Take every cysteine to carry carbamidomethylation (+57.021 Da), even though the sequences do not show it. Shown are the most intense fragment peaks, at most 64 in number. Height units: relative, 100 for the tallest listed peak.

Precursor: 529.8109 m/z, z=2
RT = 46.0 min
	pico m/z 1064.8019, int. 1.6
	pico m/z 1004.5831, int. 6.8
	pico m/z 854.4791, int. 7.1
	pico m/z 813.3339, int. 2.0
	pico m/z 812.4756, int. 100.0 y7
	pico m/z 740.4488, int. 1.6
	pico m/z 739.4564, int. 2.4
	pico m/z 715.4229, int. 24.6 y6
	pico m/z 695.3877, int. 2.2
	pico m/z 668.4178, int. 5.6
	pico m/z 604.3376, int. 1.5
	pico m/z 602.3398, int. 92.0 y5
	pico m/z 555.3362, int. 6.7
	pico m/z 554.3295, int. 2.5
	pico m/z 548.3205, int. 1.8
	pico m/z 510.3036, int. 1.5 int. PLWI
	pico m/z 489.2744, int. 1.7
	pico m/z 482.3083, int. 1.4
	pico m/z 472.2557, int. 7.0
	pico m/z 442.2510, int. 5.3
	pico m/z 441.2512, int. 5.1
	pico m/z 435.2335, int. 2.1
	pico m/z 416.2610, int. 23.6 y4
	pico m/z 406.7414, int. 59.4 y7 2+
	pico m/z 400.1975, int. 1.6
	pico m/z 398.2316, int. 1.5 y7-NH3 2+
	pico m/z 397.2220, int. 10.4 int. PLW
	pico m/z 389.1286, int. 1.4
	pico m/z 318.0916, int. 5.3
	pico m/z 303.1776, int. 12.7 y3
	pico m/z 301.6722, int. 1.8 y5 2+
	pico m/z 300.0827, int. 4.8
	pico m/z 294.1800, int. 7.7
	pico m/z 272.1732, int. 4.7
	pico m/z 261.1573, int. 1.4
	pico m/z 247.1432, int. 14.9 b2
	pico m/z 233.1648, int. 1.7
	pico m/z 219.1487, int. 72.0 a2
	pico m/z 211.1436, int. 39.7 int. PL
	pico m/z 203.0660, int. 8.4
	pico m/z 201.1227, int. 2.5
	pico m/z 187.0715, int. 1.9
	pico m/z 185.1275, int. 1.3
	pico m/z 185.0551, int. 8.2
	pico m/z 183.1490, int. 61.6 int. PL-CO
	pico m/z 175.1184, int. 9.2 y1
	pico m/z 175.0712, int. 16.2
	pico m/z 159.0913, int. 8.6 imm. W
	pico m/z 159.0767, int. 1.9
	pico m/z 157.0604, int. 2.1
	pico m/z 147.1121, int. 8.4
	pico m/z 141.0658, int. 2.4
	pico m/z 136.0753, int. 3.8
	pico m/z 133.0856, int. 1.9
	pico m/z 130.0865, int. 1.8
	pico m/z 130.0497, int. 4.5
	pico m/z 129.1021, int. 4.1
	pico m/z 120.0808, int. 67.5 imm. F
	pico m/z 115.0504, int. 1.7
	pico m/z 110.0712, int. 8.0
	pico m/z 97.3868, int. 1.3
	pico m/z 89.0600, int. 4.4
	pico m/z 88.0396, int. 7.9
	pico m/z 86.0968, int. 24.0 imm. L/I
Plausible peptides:
- FVPLWIGAR (very high)
PTMs: none
Calculated mass: 1057.6073 Da
Error: -0.0 ppm
Matched intensity: 77%
Species: Nezara viridula
Likely co-fragmented peptide: DSDALLFFK, 2+, precursor 528.27. Ions: y1 147.11, b2 203.07, y2 294.18, b3 318.09, b4 389.13, y3 441.25, y4 554.33

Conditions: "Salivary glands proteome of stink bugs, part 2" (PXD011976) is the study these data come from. The sample derives from Nezara viridula. Experimental condition: material: salivary glands; sex and stage: mature female; extract: soluble protein extract, trypsin digest. Proteolysis was carried out with trypsin. Run on Q Exactive Plus.